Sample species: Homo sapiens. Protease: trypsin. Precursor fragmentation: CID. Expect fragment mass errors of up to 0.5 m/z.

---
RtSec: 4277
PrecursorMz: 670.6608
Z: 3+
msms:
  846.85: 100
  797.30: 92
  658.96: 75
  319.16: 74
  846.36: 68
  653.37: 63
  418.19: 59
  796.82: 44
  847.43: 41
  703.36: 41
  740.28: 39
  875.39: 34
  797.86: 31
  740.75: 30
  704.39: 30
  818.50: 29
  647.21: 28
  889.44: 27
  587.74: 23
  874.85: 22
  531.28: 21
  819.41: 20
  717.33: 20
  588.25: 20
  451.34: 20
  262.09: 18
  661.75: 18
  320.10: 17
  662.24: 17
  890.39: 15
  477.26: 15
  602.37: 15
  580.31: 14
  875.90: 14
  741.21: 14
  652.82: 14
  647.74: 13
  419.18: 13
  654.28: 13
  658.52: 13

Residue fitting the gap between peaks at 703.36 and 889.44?
The residue mass of tryptophan (W) is 186.08, which matches the gap of 186.08.

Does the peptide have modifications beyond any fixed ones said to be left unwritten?
Yes. To be listed: a TMTpro tag on the N-terminus.

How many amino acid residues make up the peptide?
16 residues long.

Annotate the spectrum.
262.09 [y_2]; 319.16 [y_3]; 418.19 [y_4]; 419.18 [y_4 isotope]; 477.26 [b_2]; 531.28 [y_5]; 587.74 [b_8-H2O^2+]; 602.37 [y_6]; 647.21 [b_9^2+]; 703.36 [b_4]; 717.33 [y_7]; 740.28 [b_11^2+]; 797.30 [b_12^2+]; 818.50 [y_8]; 819.41 [y_8 isotope]; 846.85 [b_13^2+]; 875.39 [b_14^2+]; 889.44 [b_5]; 890.39 [b_5 isotope]

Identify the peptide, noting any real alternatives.
(+304.21)-GDPEWSSETDALVGSR (confidence 99%)

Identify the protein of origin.
Transmembrane protein 179B (TMEM179B, Q7Z7N9), residues 200 to 215.